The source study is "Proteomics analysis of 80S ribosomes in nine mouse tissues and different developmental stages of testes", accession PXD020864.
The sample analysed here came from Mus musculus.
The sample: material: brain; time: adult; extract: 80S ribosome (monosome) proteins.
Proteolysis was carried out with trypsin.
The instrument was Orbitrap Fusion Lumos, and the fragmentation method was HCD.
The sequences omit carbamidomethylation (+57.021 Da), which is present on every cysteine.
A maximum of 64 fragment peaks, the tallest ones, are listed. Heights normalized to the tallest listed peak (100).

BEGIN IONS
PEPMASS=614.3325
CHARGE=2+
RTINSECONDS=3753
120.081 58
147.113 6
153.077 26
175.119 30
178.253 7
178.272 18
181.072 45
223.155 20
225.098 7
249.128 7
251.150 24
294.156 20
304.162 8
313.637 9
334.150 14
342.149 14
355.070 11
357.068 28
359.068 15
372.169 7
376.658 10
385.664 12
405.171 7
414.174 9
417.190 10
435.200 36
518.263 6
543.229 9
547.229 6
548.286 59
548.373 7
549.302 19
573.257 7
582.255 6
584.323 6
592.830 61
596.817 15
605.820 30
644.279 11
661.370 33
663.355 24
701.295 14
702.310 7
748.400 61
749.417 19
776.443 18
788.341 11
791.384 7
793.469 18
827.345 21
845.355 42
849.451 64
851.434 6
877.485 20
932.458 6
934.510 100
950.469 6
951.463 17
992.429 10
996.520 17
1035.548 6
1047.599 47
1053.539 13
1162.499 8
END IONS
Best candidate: [Carbamyl]-HLGTLNFGGIR (moderate, 80%) or anything else (very weak, 20%)
Matched peaks: y9+ 934.51 | imm(F) 120.08 | y10+ 1047.60 | b1+ 181.07 | y1+ 175.12 | parent-NH3++ 605.82 | a1+ 153.08 | y6+ 663.36 | y8+ 877.49 | b2+ 294.16 | y7+ 776.44 | b10+ 1053.54 | b10-H2O+ 1035.55 | b10-H2O++ 518.26